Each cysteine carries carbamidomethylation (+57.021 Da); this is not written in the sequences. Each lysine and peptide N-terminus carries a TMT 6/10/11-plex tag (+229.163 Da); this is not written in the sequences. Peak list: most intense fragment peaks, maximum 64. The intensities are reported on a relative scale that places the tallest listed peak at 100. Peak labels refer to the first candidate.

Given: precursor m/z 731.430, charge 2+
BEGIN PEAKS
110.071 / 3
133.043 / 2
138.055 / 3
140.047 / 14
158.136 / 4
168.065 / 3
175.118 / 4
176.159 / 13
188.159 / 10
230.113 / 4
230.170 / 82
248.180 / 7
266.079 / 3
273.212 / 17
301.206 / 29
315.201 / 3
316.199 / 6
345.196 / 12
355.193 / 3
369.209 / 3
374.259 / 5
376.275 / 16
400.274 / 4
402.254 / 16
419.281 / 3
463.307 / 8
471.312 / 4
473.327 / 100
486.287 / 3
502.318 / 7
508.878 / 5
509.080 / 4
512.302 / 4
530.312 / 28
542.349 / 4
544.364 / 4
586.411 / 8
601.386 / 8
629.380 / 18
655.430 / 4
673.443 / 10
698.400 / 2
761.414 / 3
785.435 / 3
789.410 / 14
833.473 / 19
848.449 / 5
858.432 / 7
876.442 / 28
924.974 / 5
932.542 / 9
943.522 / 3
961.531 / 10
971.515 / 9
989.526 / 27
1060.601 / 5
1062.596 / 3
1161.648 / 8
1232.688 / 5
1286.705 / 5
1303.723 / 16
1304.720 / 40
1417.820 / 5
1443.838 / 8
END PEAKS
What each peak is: 376.275 -> y_1 +K, 473.327 -> y_2 +P, 586.411 -> y_3 +L, 673.443 -> y_4 +S, 833.473 -> y_5 +C, 932.542 -> y_6 +V, 1060.601 -> y_7 +Q, 1161.648 -> y_8 +T, 301.206 -> b_1 +A, 402.254 -> b_2 +T, 530.312 -> b_3 +Q, 629.380 -> b_4 +V, 789.410 -> b_5 +C, 876.442 -> b_6 +S, 989.526 -> b_7 +L, 655.430 -> y_4-H2O, 512.302 -> b_3-H2O, 858.432 -> b_6-H2O, 971.515 -> b_7-H2O, 273.212 -> a_1, 374.259 -> a_2, 502.318 -> a_3, 601.386 -> a_4, 761.414 -> a_5, 848.449 -> a_6, 961.531 -> a_7, 230.113 -> int(TQ), 133.043 -> Imm-C(cam), 230.170 -> cleaved tag
Suggested sequence: ATQVCSLPK (very strong)
Formula: C58[13C]8H114N14[15N]2O18S; Theoretical neutral mass: 1460.8427 Da; Intensity explained: 69%; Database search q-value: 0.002; Observed mass: 1460.845 Da; Termini: one end was not made by the enzyme; Stretches of unproven order: none

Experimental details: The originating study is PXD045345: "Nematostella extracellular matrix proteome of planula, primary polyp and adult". Sampled organism(s): Nematostella vectensis. Recorded for this sample: material: decellularized mesoglea (extracellular matrix). Proteolysis was carried out with trypsin. These spectra were measured on Q Exactive.